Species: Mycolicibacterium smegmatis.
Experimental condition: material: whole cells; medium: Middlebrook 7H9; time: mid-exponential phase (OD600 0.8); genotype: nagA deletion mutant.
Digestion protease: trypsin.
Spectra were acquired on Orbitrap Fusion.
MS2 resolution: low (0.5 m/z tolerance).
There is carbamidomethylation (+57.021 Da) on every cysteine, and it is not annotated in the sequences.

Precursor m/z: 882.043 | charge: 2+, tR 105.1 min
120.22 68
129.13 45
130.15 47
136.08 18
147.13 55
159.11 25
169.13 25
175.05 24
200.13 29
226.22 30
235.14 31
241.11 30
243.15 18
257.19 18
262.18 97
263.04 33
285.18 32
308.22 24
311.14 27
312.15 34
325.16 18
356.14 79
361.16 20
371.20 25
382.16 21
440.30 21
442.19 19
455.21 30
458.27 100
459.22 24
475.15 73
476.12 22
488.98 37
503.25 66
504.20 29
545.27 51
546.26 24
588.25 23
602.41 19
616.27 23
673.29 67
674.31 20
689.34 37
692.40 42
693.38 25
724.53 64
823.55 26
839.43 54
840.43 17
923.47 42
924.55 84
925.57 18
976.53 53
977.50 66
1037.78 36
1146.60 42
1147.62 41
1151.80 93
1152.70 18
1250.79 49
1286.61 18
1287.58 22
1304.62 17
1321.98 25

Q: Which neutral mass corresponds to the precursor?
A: A neutral mass of 1762.071 Da follows from (m/z − 1.00728) × 2.

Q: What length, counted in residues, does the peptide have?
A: Peptide length = 16 residues.

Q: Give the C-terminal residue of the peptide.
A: R, arginine.

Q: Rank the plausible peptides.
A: LEQAAVNLTVPILLIR (very strong)

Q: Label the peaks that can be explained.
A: y1 = 175.05; b2 = 243.15; b3 = 371.20; b4 = 442.19; y6 = 724.53; y7 = 823.55; b8 = 839.43; b8 13C = 840.43; b9-17 = 923.47; y8 = 924.55; y8 13C = 925.57; y9 = 1037.78; y10 = 1151.80; y10 13C = 1152.70; y11 = 1250.79; y12 = 1321.98

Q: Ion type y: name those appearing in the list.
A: y1, y6, y7, y8, y9, y10, y11 and y12.

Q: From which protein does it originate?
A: Hydrolase, alpha/beta fold family protein (MSMEG_5209, A0R2R7), residues 220 to 235.